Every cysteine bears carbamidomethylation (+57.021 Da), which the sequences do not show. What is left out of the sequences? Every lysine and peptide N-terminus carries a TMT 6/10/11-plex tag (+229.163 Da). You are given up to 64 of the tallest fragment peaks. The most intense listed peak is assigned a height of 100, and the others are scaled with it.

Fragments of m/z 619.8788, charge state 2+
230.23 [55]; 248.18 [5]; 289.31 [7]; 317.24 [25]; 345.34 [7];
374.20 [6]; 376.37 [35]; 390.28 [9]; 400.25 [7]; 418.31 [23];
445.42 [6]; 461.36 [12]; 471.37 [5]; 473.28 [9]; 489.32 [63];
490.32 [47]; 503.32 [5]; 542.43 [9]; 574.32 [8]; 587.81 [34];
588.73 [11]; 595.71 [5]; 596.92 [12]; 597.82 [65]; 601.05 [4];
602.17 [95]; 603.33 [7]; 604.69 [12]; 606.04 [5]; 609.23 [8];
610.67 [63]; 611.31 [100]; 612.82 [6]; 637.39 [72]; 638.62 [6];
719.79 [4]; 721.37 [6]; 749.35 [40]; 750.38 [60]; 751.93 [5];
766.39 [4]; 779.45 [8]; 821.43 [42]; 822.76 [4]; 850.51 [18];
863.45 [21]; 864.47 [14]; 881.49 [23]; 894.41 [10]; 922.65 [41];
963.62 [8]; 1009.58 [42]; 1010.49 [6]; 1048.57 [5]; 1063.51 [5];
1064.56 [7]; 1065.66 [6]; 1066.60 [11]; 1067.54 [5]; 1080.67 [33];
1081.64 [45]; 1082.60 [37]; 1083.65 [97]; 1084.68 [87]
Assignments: 376.37 y1 +K, 637.39 y3 +FN, 750.38 y4 +L, 821.43 y5 +A, 922.65 y6 +T, 317.24 b1 +S, 418.31 b2 +T, 489.32 b3 +A, 749.35 b5 +LF, 863.45 b6 +N, 473.28 y2-NH3, 400.25 b2-H2O, 471.37 b3-H2O, 289.31 a1, 390.28 a2, 461.36 a3, 574.32 a4, 721.37 a5, 611.31 precursor-H2O(2+), 864.47 b6 iso1
Proposed peptide: STALFNK
P(correct): 99%
Modified residues: only the fixed ones
Calculated mass: 1237.7436 Da
Mass error: -0.5 ppm
Bonds covered: 6 of 6
From protein: Uncharacterized protein (PAPYR_7483, A0ABQ8UD57)
Taxon: Paratrimastix pyriformis
Observed mass: 1237.743 Da

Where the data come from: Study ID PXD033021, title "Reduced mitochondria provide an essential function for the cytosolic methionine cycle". The material is from Paratrimastix pyriformis. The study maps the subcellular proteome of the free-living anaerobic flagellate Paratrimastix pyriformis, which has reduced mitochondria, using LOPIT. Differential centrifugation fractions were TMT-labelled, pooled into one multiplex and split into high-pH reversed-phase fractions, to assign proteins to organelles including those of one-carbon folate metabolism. Sample details: material: cells; tmt channels: differential centrifugation subcellular fractions (LOPIT). Protease for the digest: trypsin. The mass spectrometer used was Orbitrap Fusion, with CID as the fragmentation method. Expect fragment mass errors of up to 0.5 m/z.